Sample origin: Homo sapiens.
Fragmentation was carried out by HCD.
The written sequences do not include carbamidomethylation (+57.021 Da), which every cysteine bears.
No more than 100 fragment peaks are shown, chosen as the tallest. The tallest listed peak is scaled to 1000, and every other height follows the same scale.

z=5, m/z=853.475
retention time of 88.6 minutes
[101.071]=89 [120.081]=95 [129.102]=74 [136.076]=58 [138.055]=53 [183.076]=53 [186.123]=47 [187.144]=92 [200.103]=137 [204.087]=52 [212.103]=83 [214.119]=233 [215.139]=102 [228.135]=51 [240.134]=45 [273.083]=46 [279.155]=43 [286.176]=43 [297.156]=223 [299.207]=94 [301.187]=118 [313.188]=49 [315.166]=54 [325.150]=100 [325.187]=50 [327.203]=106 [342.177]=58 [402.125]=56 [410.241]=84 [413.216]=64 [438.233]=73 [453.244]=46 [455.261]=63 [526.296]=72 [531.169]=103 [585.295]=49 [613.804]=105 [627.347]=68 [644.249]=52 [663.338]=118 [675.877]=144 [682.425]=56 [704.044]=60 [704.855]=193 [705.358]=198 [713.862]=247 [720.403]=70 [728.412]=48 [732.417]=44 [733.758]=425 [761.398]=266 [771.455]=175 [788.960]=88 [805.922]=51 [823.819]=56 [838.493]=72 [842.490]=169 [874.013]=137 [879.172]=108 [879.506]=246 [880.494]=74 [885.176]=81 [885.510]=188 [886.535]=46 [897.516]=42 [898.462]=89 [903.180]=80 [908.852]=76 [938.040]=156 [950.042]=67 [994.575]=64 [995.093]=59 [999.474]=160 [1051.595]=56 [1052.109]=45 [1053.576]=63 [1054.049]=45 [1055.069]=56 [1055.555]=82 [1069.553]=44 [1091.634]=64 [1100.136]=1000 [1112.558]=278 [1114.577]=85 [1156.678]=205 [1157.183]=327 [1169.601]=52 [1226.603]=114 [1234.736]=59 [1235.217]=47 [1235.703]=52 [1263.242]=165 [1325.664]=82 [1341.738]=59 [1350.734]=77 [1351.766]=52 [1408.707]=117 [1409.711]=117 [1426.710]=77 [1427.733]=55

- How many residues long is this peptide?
  40 residues in total.

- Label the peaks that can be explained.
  {"627.347": "y11^2", "1350.734": "y12 +P", "675.877": "y12^2", "732.417": "y13^2 +L", "788.960": "y14^2 +L", "838.493": "y15^2 +V", "874.013": "y16^2 +A", "938.040": "y17^2 +Q", "994.575": "y18^2 +I", "1051.595": "y19^2 +N", "1100.136": "y20^2 +P", "733.758": "y20^3", "1156.678": "y21^2 +L", "771.455": "y21^3", "1234.736": "y23^2 +GV", "1263.242": "y24^2 +G", "842.490": "y24^3", "885.176": "y25^3 +Q", "908.852": "y26^3 +A", "273.083": "b2 +[Carbamyl]-ND", "402.125": "b3 +E", "531.169": "b4 +E", "644.249": "b5 +L", "999.474": "b8 +NKL", "1112.558": "b9 +L", "585.295": "b10^2 +G", "1226.603": "b11 +G", "613.804": "b11^2", "1325.664": "b12 +V", "663.338": "b12^2", "1426.710": "b13 +T", "713.862": "b13^2", "805.922": "b15^2 +IA", "898.462": "b17^2 +QG", "526.296": "y5-17", "1235.703": "y11-18", "1091.634": "y20-17^2", "1408.707": "b13-18", "1409.711": "b13-17", "704.855": "b13-18^2", "705.358": "b13-17^2", "761.398": "b14-18^2", "186.123": "internal-GK", "187.144": "internal-TI-28", "200.103": "internal-AQ", "212.103": "internal-PN", "214.119": "internal-GGV", "215.139": "internal-TI", "228.135": "internal-LN", "286.176": "internal-TIA", "313.188": "internal-IAQ", "315.166": "internal-GGVT", "325.187": "internal-LPN", "327.203": "internal-LGGV", "342.177": "internal-QGGV", "453.244": "internal-PNIQ", "101.071": "Q immonium", "885.510": "y25^3 13C", "1157.183": "y21^2 13C"}

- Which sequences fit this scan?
  [Carbamyl]-NDEELNKLLGGVTIAQGGVLPNIQAVLLPKKTESHKPGKN - 99%

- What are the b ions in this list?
  b2, b3, b4, b5, b8, b9, b10, b11, b12, b13, b15 and b17.

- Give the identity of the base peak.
  What appears at m/z 1100.136 is y20^2, namely the last 20 residues (PNIQAVLLPKKTESHKPGKN), charge 2+.